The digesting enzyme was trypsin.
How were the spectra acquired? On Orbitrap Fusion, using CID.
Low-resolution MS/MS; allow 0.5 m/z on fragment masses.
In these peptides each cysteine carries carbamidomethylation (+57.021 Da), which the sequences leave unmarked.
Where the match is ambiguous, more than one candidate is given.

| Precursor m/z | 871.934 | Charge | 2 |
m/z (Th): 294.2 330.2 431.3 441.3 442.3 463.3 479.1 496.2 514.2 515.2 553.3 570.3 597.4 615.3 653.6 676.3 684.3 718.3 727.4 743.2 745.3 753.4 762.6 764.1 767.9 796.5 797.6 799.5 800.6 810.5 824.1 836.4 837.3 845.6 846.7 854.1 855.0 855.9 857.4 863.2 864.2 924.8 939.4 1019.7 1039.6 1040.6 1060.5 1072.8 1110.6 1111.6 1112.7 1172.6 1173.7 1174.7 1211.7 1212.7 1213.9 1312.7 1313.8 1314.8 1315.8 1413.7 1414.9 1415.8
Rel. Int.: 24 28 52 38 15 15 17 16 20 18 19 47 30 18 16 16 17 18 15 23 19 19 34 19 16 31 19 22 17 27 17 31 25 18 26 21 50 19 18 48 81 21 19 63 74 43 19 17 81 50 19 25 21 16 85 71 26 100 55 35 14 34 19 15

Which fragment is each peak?
294.2	y2
441.3	y3
570.3	y4
796.5	y6
1039.6	y8
1110.6	y9
1211.7	y10
1312.7	y11
1413.7	y12
330.2	b3
431.3	b4
1060.5	b10
553.3	y4-NH3
514.2	b5-H2O
615.3	b6-H2O
676.3	a7
863.2	precursor-H2O^2+
442.3	y3 iso1
797.6	y6 iso1
1040.6	y8 iso1
1111.6	y9 iso1
1212.7	y10 iso1
1313.8	y11 iso1
1414.9	y12 iso1

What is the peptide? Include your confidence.
NSQTTTADQLLEFFK 0.99

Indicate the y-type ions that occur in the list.
y2, y3, y4, y6, y8, y9, y10, y11 and y12.